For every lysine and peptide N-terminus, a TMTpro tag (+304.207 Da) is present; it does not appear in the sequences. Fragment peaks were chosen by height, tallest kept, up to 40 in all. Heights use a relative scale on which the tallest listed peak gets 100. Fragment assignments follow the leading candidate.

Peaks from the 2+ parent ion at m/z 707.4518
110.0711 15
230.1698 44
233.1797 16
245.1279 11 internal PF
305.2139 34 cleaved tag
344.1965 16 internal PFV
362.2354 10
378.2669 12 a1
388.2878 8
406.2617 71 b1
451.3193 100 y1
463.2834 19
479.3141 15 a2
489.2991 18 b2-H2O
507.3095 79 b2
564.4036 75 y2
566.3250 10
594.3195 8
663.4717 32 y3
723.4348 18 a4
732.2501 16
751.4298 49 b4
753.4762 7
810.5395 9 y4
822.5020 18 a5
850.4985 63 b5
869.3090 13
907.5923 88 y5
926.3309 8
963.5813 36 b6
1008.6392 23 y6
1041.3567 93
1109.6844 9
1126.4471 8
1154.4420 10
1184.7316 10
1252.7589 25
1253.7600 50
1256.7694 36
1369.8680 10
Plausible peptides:
  TTPFVIK (prob. 0.99)
Mods: only the fixed ones
Calculated mass: 1412.8888 Da
Precursor error: +0.2 ppm
Bonds covered: 6 of 6
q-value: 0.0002

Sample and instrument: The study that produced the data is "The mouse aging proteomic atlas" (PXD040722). The sample derives from Mus musculus. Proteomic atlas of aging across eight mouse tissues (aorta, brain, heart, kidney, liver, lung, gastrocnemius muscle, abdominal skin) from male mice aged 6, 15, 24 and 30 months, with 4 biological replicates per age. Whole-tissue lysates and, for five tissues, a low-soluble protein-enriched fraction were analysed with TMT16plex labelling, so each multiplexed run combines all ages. The sample: strain: C57BL/6J; genotype: wild type; mixed in run: ages 6, 15, 24 and 30 months. Cleavage enzyme: trypsin. Tandem mass spectra were obtained on Orbitrap Fusion Lumos.